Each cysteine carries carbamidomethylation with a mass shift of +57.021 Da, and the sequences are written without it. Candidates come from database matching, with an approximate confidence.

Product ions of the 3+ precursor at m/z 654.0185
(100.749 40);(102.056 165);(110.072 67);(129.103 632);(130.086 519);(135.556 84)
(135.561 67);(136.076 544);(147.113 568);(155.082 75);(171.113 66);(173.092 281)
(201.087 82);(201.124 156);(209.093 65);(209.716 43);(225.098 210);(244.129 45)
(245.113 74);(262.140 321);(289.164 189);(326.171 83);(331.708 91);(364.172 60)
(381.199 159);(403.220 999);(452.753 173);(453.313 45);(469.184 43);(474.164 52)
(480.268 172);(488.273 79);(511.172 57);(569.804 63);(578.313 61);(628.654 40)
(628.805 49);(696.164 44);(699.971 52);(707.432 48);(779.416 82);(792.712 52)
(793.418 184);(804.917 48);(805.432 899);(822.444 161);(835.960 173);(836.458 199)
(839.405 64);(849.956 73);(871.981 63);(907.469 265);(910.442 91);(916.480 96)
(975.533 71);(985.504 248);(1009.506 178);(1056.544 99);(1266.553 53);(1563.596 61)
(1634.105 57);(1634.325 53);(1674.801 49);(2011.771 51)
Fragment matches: 147.113 (y1), 262.140 (y2), 822.444 (y7), 985.504 (y8), 1056.544 (y9), 578.313 (y10²⁺), 225.098 (b2), 381.199 (b3), 480.268 (b4), 289.164 (b5²⁺), 805.432 (b7), 403.220 (b7²⁺), 452.753 (b8²⁺), 975.533 (b9), 488.273 (b9²⁺), 569.804 (b10²⁺), 793.418 (b14²⁺), 849.956 (b15²⁺), 907.469 (b16²⁺), 129.103 (y1-H2O), 130.086 (y1-NH3), 244.129 (y2-H2O), 245.113 (y2-NH3), 364.172 (b3-NH3), 171.113 (int VA), 326.171 (int PLD), 110.072 (immonium H), 136.076 (immonium Y)
Interpretation: SHRVPLDVAYARGYLDK 0.99
Mods: none
Molecular formula: C88H138N26O25
Theoretical neutral mass: 1959.0326 Da
Precursor error: +0.5 ppm
Matched intensity: 71%
Bonds covered: 11 of 16
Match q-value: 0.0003
Order taken from the database: S1-H2, L6-D7, A11-Y14

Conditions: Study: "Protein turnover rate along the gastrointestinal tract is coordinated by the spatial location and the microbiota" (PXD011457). Organism: Mus musculus. Recorded for this sample: fraction: SAX fraction pH 3. Proteolysis was carried out with trypsin. Ions fragmented via HCD.